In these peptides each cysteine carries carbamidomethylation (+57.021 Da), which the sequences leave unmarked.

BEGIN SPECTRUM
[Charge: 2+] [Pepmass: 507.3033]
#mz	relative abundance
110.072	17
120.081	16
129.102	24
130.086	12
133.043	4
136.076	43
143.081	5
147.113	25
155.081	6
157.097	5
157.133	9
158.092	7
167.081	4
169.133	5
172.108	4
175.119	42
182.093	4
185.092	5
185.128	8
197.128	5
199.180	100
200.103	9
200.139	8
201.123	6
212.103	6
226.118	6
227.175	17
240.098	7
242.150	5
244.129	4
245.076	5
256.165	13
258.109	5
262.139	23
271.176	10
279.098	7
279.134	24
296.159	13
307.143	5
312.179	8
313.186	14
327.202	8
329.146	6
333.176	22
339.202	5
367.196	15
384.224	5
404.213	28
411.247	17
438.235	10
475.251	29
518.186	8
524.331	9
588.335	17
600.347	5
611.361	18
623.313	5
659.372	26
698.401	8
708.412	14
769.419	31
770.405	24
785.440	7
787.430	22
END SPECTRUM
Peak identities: y1 at 147.113, y2 at 262.139, y3 at 333.176, y4 at 404.213, y5 at 475.251, y6 at 588.335, y7 at 659.372, y8 at 787.430, b2 at 227.175, y1-H2O at 129.102, y1-NH3 at 130.086, y2-H2O at 244.129, y8-H2O at 769.419, y8-NH3 at 770.405, a2 at 199.180, int. AA at 143.081, int. AL-CO at 157.133, int. QA-CO at 172.108, int. AL at 185.128, int. QA at 200.103, int. IQ at 242.150, int. ALA at 256.165, int. AAD at 258.109, int. IQA at 313.186, int. ALAA at 327.202, int. AAAD at 329.146, int. QALA at 384.224
Match: LIQALAAADK (very strong, 99%)
Mods: none
Chemical formula: C45H80N12O14
Calculated mass: 1012.5917 Da
Precursor error: +0.3 ppm
Intensity explained: 56%
Bonds covered: 8 of 9
Measured neutral mass: 1012.592 Da

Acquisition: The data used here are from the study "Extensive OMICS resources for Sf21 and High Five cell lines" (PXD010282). Species listed for the study: Spodoptera frugiperda and Trichoplusia ni. Protein cleavage by trypsin. Processing: isotope clusters collapsed and converted to charge 1; other peaks left as measured.